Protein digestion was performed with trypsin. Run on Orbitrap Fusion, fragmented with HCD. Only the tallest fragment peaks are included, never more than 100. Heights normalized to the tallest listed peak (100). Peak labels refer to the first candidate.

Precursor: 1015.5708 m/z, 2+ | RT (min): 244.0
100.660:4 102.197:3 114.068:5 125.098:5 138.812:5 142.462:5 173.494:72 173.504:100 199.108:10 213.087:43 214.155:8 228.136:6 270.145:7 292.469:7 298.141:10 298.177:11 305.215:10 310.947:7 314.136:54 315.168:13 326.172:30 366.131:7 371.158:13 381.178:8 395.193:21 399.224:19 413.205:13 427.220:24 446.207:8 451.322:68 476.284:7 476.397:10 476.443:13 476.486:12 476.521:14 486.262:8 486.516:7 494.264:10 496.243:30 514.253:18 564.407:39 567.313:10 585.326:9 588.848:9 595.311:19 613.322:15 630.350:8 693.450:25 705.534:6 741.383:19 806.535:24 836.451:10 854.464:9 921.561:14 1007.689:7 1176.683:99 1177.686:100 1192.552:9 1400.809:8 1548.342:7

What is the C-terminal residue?
Lysine, symbol K.

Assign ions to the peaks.
451.322,y1 +K[+304.2071]
564.407,y2 +L
693.450,y3 +E
806.535,y4 +L
921.561,y5 +D
1176.683,y8 +PSA
588.848,y8++
199.108,b2 +TP
314.136,b3 +D
427.220,b4 +L
514.253,b5 +S
613.322,b6 +V
741.383,b7 +Q
854.464,b8 +L
1400.809,y10-NH3
496.243,b5-H2O
595.311,b6-H2O
836.451,b8-H2O
399.224,a4
486.262,a5
585.326,a6
213.087,int PD
228.136,int VQ
298.177,int LPS
315.168,int SVQ
326.172,int PDL
371.158,int PSAD
413.205,int PDLS
305.215,tag ion
1177.686,y8 13C

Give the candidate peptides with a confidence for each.
TPDLSVQLPSADLELK[+304.2071]
P(correct): 99%

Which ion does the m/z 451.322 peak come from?
m/z 451.322 is labelled y1, which refers to the last residue (K), charge 1+.